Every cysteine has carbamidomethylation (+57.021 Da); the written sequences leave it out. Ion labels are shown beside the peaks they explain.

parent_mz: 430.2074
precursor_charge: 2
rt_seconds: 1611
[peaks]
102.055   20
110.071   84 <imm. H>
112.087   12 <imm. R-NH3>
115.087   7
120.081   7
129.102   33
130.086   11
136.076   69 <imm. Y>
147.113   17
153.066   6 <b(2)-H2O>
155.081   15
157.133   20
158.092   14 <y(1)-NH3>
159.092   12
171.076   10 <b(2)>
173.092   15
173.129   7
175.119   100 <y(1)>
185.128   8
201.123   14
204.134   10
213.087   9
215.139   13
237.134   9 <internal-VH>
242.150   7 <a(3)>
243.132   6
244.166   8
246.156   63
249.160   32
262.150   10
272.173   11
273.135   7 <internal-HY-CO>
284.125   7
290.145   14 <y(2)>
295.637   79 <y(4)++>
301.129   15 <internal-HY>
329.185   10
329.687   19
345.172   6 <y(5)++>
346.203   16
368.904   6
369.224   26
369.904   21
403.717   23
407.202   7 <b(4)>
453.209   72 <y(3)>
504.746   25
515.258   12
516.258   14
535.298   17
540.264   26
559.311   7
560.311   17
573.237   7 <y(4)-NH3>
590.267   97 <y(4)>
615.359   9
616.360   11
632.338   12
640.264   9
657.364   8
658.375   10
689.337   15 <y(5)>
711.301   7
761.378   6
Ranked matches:
#1 [Formyl]-AAVHYDR [85%]
#2 something else [15%]
Mods: formylation on the N-terminus; Molecular formula: C37H54N12O12; Monoisotopic mass: 858.3984 Da; Precursor mass error: +2.1 ppm; Share of listed intensity explained: 49%; Cleavages seen: 5 of 6; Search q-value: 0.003; Protein match: THO complex subunit 4 (ALYREF, Q86V81)

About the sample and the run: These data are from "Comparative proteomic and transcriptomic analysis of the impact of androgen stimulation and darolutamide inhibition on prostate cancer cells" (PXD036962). Taxonomy: Homo sapiens. Recorded for this sample: strain: VCaP; material: prostate cancer cell line. The enzyme used for digestion was trypsin. Precursors were fragmented using HCD; instrument: Q Exactive Plus.